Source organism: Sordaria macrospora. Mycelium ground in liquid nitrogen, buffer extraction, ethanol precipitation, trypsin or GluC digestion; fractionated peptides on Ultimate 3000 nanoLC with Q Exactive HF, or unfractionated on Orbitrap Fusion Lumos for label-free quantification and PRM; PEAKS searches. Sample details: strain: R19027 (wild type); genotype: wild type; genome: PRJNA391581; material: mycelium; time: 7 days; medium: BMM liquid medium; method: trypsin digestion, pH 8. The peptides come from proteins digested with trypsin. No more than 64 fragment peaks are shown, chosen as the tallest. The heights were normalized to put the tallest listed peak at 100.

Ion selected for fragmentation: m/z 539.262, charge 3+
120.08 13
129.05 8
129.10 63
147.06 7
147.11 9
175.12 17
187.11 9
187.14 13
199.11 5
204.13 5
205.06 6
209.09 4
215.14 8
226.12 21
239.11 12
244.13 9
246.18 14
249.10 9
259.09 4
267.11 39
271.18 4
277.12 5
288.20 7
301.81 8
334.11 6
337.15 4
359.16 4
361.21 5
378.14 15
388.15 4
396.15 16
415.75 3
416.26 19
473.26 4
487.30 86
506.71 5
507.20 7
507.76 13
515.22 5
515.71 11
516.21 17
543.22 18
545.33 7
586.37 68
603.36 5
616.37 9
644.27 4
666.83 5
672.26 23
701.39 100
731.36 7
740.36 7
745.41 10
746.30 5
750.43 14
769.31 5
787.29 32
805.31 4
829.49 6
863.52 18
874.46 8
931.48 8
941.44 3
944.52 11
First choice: HEEFEDKDVAQLR, 0.99
Mods: none
Chemical formula: C69H106N20O25
Share of listed intensity explained: 60%
Source protein: CAP-Gly domain-containing protein (SMACR_00349, A0A8S8ZFD3)
Measured neutral mass: 1614.764 Da
Ions assigned:
120.08 13 imm(F)
129.05 8 ?
129.10 63 ?
147.06 7 ?
147.11 9 ?
175.12 17 y1
187.11 9 ?
187.14 13 ?
199.11 5 ?
204.13 5 ?
205.06 6 ?
209.09 4 ?
215.14 8 ?
226.12 21 ?
239.11 12 a2
244.13 9 internal DK
246.18 14 ?
249.10 9 b2-H2O
259.09 4 internal EE
267.11 39 b2
271.18 4 y2-NH3
277.12 5 internal EF
288.20 7 y2
301.81 8 ?
334.11 6 ?
337.15 4 ?
359.16 4 internal DKD
361.21 5 ?
378.14 15 b3-H2O
388.15 4 ?
396.15 16 b3
415.75 3 ?
416.26 19 y3
473.26 4 ?
487.30 86 y4
506.71 5 b8-H2O++
507.20 7 ?
507.76 13 ?
515.22 5 a4
515.71 11 b8++
516.21 17 ?
543.22 18 b4
545.33 7 ?
586.37 68 y5
603.36 5 ?
616.37 9 ?
644.27 4 a5
666.83 5 ?
672.26 23 b5
701.39 100 y6
731.36 7 ?
740.36 7 ?
745.41 10 ?
746.30 5 ?
750.43 14 ?
769.31 5 ?
787.29 32 b6
805.31 4 ?
829.49 6 y7
863.52 18 ?
874.46 8 ?
931.48 8 ?
941.44 3 ?
944.52 11 y8